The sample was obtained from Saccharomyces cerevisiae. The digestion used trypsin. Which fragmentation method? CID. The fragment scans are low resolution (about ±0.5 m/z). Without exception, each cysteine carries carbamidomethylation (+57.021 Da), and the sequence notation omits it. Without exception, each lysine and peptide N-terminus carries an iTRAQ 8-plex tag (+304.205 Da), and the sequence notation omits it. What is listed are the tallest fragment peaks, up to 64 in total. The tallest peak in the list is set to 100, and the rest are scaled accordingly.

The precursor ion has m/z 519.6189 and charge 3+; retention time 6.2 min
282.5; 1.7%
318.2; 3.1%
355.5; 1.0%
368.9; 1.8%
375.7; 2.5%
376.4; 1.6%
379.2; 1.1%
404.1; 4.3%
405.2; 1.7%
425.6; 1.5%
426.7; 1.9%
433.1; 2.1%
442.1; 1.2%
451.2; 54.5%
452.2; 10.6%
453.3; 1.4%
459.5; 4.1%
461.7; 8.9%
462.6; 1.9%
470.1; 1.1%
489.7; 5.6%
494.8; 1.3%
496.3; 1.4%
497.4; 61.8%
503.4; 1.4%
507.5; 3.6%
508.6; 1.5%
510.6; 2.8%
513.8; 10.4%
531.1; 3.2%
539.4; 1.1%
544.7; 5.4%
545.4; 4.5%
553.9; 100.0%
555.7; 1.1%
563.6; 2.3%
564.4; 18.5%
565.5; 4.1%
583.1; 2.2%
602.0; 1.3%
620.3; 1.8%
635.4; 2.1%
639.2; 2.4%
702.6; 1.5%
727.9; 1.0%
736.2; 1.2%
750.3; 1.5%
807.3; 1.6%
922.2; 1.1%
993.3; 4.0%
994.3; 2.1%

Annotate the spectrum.
ion	m/z
y1 +K	451.2
y2 +L	564.4
y3 +A	635.4
y3^2	318.2
y4^2 +D	375.7
b5^2	404.1
b6^2 +D	461.7
b7 +A	993.3
b7^2	497.4
b8^2 +L	553.9
b8-H2O^2	544.7
parent-H2O^3	513.8
y1+i	452.2
y2+i	565.5
b7+i	994.3

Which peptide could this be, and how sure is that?
- SDDNADALK - 0.99

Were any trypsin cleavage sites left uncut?
No missed cleavages.

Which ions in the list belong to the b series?
b5, b6, b7 and b8.